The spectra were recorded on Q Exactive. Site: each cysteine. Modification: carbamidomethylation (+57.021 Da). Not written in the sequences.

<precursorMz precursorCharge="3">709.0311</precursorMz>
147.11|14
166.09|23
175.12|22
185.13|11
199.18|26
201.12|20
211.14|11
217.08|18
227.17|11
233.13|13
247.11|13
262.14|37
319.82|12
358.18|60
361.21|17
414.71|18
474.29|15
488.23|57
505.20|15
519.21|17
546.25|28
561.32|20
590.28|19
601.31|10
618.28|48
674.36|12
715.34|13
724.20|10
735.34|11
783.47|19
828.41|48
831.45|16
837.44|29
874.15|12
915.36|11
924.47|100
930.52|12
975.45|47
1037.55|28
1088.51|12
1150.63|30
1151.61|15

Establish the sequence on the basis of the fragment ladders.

Precursor m/z = 709.0311, charge = 3+, neutral mass = 2124.071 Da.

y-ion ladder, read starting at the C-terminus, from H2O plus a proton (19.018):
y1 147.11: +128.09 = K
y2 262.14: +115.03 = D
y3 361.21: +99.07 = V
y4 474.29: +113.08 = L/I
y5 561.32: +87.03 = S
y7 837.44: +276.12 = a gap consistent with E + F
y8 924.47: +87.03 = S
y9 1037.55: +113.08 = L/I
y10 1150.63: +113.08 = L/I
Last y ion to MH+: 974.45 = a gap, left open

Reading the b ions from the N-terminus, with a proton (1.007) as the start:
b2 247.11: +246.10 = a gap consistent with M(+15.99) + V
b4 505.20: +258.09 = perhaps E + E
b5 618.28: +113.08 = L/I
b6 715.34: +97.06 = P
b7 828.41: +113.07 = L/I
b8 975.45: +147.04 = M(+15.99)

Reading, N- to C-terminus: {246.10}{258.09}LPLM(+15.99)LLS{276.12}SLVDK (unresolved stretches are given as masses). I and L are not distinguished.

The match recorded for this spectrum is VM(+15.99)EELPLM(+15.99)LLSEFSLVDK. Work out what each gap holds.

Gap 246.10 -> VM(+15.99) (246.104)
Gap 258.09 -> EE (258.085)
Gap 276.12 -> EF (276.111)
The peptide's calculated mass is 2124.073 Da.

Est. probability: 99%
Ions assigned:
147.11,y1
199.18,int. LL-CO
201.12,int. LS
211.14,int. LP
217.08,int. SE
227.17,int. LL
247.11,b2
262.14,y2
358.18,int. PLM(+15.99)
361.21,y3
474.29,y4
505.20,b4
519.21,int. M(+15.99)EEL
561.32,y5
590.28,a5
618.28,b5
715.34,b6
828.41,b7
837.44,y7
924.47,y8
975.45,b8
1037.55,y9
1150.63,y10